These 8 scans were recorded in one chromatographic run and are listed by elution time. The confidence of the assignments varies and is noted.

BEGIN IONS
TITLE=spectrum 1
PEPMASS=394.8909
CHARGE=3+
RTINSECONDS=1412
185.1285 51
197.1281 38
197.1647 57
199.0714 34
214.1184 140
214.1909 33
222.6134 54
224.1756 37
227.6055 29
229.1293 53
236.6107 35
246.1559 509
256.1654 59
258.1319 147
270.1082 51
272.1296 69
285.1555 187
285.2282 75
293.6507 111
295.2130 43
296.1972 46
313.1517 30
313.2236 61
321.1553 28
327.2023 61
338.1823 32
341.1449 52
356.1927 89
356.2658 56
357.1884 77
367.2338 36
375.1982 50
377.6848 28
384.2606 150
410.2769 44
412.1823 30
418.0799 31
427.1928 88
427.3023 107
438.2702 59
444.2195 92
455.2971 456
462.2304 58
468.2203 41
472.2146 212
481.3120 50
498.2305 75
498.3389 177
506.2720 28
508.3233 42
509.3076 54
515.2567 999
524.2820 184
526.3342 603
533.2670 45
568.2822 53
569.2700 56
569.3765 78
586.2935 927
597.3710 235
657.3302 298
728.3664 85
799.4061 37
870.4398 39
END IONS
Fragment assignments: no assignments
Matches: unassigned

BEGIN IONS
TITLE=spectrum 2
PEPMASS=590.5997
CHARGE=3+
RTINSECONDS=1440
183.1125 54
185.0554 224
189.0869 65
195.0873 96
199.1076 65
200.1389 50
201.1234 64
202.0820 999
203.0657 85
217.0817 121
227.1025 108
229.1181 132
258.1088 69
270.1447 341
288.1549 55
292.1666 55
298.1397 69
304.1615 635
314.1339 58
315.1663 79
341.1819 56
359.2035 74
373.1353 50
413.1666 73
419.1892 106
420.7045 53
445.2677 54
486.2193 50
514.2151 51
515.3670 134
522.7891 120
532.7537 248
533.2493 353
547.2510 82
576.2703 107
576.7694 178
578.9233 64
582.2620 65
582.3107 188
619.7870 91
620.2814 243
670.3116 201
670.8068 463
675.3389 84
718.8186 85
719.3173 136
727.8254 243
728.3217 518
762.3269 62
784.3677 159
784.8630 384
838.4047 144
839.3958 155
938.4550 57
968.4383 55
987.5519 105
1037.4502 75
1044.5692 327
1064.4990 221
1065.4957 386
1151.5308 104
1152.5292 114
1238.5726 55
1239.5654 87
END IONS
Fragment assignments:
304.1615  y2 +ER
419.1892  y3 +N(+0.98)
839.3958  y6 +YKE
968.4383  y7 +E
1065.4957  y8 +P
533.2493  y8^2+
1152.5292  y9 +S
576.7694  y9^2+
1239.5654  y10 +S
620.2814  y10^2+
670.8068  y11^2+ +T
728.3217  y12^2+ +D
784.8630  y13^2+ +L
202.0820  b2 +SN
315.1663  b3 +L
719.3173  y12-H2O^2+
185.0554  b2-NH3
298.1397  b3-NH3
413.1666  b4-NH3
514.2151  b5-NH3
784.3677  b8-H2O
189.0869  int. TS
199.1076  int. PE-CO
201.1234  int. LD-CO
217.0817  int. DT
227.1025  int. PE
229.1181  int. LD
292.1666  int. YK
Matches:
  SNLDTSSPEYKEN(+0.98)ER | fairly confident

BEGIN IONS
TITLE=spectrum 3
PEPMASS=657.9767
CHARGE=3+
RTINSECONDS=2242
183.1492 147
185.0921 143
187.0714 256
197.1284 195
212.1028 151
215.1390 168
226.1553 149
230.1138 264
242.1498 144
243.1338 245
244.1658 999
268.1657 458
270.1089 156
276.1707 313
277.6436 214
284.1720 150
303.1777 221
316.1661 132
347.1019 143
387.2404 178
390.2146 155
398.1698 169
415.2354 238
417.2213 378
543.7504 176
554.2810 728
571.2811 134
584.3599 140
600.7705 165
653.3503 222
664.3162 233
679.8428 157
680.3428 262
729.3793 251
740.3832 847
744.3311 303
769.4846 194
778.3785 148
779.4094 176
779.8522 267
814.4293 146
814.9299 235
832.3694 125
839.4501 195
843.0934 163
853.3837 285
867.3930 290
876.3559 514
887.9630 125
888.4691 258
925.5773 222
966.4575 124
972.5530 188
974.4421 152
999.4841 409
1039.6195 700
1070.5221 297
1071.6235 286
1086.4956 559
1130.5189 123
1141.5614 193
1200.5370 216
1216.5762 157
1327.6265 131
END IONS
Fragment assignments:
284.1720  y2 +HK
876.3559  y7
1086.4956  y9 +PL
543.7504  y9^2+
1200.5370  y10 +N
600.7705  y10^2+
778.3785  y13^2+ +IEI
187.0714  b2 +DA
270.1089  b3-H2O
398.1698  b4-H2O
Matches:
  DATQIEINPLC(+57.02)ETSDHK isolated at M+1 | fairly confident

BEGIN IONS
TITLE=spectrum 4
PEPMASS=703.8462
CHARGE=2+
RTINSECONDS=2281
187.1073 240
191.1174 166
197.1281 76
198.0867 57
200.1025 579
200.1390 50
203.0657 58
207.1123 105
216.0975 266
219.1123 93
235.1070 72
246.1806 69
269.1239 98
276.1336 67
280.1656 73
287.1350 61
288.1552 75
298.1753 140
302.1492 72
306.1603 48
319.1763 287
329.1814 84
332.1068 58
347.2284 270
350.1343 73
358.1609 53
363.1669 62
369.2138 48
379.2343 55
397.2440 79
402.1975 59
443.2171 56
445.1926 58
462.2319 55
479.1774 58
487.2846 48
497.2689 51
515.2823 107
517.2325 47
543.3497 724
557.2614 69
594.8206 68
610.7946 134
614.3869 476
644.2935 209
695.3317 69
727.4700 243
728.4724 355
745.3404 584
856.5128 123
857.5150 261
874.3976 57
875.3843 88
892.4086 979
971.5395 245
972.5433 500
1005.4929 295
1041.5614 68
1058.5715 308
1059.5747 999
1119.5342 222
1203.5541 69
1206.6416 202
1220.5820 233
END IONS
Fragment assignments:
306.1603  y2 +MR
443.2171  y3 +H
557.2614  y4 +N
644.2935  y5 +S
745.3404  y6 +T
892.4086  y7 +F
1005.4929  y8 +L
1119.5342  y9 +N
1220.5820  y10 +T
610.7946  y10^2+
187.1073  b2 +SV
288.1552  b3 +T
402.1975  b4 +N
515.2823  b5 +L
874.3976  y7-H2O
875.3843  y7-NH3
1203.5541  y10-NH3
497.2689  b5-H2O
487.2846  a5
695.3317  prec-NH3^2+
329.1814  int. TNL
Matches:
  SVTNLFTSNHMR | confident

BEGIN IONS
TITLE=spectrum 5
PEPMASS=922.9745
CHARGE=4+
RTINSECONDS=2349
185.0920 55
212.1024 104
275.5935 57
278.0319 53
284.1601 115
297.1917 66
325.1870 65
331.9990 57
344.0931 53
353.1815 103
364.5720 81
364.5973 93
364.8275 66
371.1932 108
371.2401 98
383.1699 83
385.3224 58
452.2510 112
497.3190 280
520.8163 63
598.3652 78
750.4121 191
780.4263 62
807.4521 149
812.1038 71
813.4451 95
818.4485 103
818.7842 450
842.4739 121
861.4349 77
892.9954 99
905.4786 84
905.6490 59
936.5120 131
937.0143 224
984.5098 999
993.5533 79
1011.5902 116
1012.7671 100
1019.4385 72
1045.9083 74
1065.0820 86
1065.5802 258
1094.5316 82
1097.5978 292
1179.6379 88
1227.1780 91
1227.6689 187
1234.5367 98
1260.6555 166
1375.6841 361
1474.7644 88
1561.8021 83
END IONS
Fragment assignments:
497.3190  y4
1011.5902  y9
750.4121  y15^2+
842.4739  y17^2+ +AL
892.9954  y18^2+ +T
936.5120  y19^2+ +S
1065.0820  y22^2+ +GSL
1227.1780  y26^2+
818.4485  y26^3+
1234.5367  b13
818.7842  y26^3+ 13C
937.0143  y19^2+ 13C
1065.5802  y22^2+ 13C
1227.6689  y26^2+ 13C
Matches:
  EASGLSDTTSSPTPGGLGSLSTALGSTGSVASVKEPPRK isolated at M+2 | tentative

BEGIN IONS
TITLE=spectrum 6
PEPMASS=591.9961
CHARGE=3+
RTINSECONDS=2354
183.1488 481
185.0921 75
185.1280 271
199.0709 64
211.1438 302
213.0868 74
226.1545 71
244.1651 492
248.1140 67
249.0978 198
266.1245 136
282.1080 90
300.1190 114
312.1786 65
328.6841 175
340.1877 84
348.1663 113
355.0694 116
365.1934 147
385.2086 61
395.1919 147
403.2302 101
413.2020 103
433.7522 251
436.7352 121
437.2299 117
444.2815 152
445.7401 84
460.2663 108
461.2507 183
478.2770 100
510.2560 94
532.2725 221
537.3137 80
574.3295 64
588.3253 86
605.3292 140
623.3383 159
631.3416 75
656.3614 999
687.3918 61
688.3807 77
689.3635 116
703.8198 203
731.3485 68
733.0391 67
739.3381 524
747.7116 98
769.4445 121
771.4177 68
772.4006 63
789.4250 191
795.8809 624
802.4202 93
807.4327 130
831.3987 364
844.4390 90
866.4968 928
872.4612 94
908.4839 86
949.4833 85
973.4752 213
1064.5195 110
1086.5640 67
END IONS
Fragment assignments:
244.1651  y2 +PK
444.2815  y4 +SI
656.3614  y6 +PD
328.6841  y6^2+
769.4445  y7 +L
866.4968  y8 +P
433.7522  y8^2+
266.1245  b2 +QH
365.1934  b3 +V
478.2770  b4 +L
807.4327  b7 +LDT
908.4839  b8 +T
226.1545  y2-H2O
248.1140  b2-H2O
249.0978  b2-NH3
348.1663  b3-NH3
460.2663  b4-H2O
461.2507  b4-NH3
574.3295  b5-NH3
688.3807  b6-H2O
689.3635  b6-NH3
789.4250  b7-H2O
445.7401  b8-H2O^2+
183.1488  int. PL-CO
185.0921  int. PD-CO
211.1438  int. PL
213.0868  int. PD
282.1080  int. PDS-H2O
300.1190  int. PDS
413.2020  int. LPDS
510.2560  int. PLPDS
623.3383  int. PLPDSI
Matches:
  QHVLLDTTPLPDSIPK | confident

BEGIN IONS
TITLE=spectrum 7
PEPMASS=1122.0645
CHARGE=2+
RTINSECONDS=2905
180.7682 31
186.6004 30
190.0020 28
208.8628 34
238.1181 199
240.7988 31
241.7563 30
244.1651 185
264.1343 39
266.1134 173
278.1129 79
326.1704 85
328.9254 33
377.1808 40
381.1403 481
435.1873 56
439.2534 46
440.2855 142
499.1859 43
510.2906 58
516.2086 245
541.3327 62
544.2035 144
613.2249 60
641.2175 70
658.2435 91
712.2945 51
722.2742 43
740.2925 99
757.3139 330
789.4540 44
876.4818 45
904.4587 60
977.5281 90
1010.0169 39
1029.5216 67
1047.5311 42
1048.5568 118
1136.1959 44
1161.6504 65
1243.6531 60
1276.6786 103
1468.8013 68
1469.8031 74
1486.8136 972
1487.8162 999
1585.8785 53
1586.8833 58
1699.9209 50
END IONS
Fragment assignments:
244.1651  y2 +PK
440.2855  y4 +PV
541.3327  y5 +T
789.4540  y7 +TF
876.4818  y8 +S
977.5281  y9 +T
1048.5568  y10 +A
1161.6504  y11 +I
1276.6786  y12 +D
1486.8136  y14 +PI
1585.8785  y15 +V
1699.9209  y16 +N
266.1134  b3 +N(-17.03)AP
381.1403  b4 +D
544.2035  b5 +Y
658.2435  b6 +N
757.3139  b7 +V
1468.8013  y14-H2O
1029.5216  y19-NH3^2+
641.2175  b6-NH3
740.2925  b7-NH3
238.1181  a3
516.2086  a5
278.1129  int. YN
326.1704  int. PID
377.1808  int. YNV
439.2534  int. PIDI
510.2906  int. PIDIA
1469.8031  y14-H2O 13C
1487.8162  y14 13C
1586.8833  y15 13C
Matches:
  N(-17.03)APDYNVPIDIATSTFTPVPK | tentative

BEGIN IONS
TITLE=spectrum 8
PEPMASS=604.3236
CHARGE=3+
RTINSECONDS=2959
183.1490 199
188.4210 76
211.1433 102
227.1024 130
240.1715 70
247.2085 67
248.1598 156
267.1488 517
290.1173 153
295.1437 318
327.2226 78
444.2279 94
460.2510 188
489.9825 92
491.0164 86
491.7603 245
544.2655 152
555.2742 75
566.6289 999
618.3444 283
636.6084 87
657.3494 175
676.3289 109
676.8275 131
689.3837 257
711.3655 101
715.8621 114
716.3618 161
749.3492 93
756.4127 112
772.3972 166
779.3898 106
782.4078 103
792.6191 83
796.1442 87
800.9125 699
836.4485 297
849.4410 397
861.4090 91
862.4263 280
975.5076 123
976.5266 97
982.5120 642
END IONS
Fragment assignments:
248.1598  y2 +TK
618.3444  y6
689.3837  y7 +A
836.4485  y8 +F
715.8621  y14^2+
772.3972  y15^2+ +I
800.9125  y16^2+ +G
849.4410  y17^2+ +P
566.6289  y17^3+
211.1433  b2 +LP
862.4263  b9
975.5076  b10 +I
183.1490  a2
240.1715  a3
716.3618  y14^2+ 13C
Matches:
  LPGISETAAIFAGVDVTK with a sodium ion in place of a proton (+21.982 Da); the site is not settled | fairly confident

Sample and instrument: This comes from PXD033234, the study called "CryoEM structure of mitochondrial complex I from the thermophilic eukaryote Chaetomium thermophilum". Source organism: Thermochaetoides thermophila. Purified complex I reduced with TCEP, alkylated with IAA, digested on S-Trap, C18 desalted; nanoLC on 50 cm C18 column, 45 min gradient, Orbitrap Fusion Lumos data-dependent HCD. Sample details: material: purified mitochondrial complex I. The proteins had been digested by trypsin. MS instrument: Orbitrap Fusion Lumos | fragmentation: HCD.